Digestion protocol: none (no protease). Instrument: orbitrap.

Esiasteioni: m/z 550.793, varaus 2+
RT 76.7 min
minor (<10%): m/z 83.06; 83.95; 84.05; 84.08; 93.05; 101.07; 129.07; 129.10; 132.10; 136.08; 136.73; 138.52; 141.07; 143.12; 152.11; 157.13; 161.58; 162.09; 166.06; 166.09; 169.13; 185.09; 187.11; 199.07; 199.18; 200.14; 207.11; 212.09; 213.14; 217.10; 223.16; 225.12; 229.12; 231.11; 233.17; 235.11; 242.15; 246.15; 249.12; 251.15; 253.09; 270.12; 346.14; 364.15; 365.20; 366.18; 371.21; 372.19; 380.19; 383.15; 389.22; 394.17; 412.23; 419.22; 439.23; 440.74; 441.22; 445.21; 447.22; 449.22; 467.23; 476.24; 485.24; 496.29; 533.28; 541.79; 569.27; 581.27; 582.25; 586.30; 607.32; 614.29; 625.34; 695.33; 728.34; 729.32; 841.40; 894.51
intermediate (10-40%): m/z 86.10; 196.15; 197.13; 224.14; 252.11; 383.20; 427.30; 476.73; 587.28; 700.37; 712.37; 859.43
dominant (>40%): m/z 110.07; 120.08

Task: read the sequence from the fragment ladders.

Given a precursor m/z of 550.793 and a charge of 2+, the neutral mass equals 1099.571 Da.

Beginning at water plus a proton (19.018), read the y ions from the C-terminus:
y1 132.10: +113.08 = L/I
y2 246.15: +114.05 = N
y3 383.20: +137.05 = H
y4 496.29: +113.09 = L/I
y5 625.34: +129.05 = E
y6 712.37: +87.03 = S
y7 859.43: +147.06 = F
End of the y ladder to MH+: 241.15 = a gap consistent with L/I + Q

Reading from the N-terminal end, the b series starts at a proton (1.007):
b2 242.15: +241.14 = a gap consistent with L/I + Q
b3 389.22: +147.07 = F

Sequence with mass gaps: [241.14]FSELHNL. Any L could be I.

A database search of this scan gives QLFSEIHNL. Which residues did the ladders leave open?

QL weighs 241.143, for the gap of 241.14.
Its calculated mass is 1099.566 Da, and the precursor gives 1099.571.

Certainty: secure
Peaks accounted for:
132.10 → y1
246.15 → y2
383.20 → y3
496.29 → y4
625.34 → y5
712.37 → y6
859.43 → y7
242.15 → b2
389.22 → b3
485.24 → b8++
229.12 → y2-NH3
365.20 → y3-H2O
366.18 → y3-NH3
607.32 → y5-H2O
695.33 → y6-NH3
224.14 → b2-H2O
225.12 → b2-NH3
371.21 → b3-H2O
372.19 → b3-NH3
587.28 → b5-H2O
700.37 → b6-H2O
419.22 → b7-H2O++
476.24 → b8-H2O++
476.73 → b8-NH3++
101.07 → a1
541.79 → parent-H2O++
207.11 → int(FS-CO)
217.10 → int(FS-H2O)
223.16 → int(IH-CO)
235.11 → int(FS)
251.15 → int(IH)
252.11 → int(HN)
346.14 → int(FSE-H2O)
364.15 → int(FSE)
380.19 → int(EIH)
467.23 → int(SEIH)
84.05 → imm E-H2O
86.10 → imm L/I
110.07 → imm H
120.08 → imm F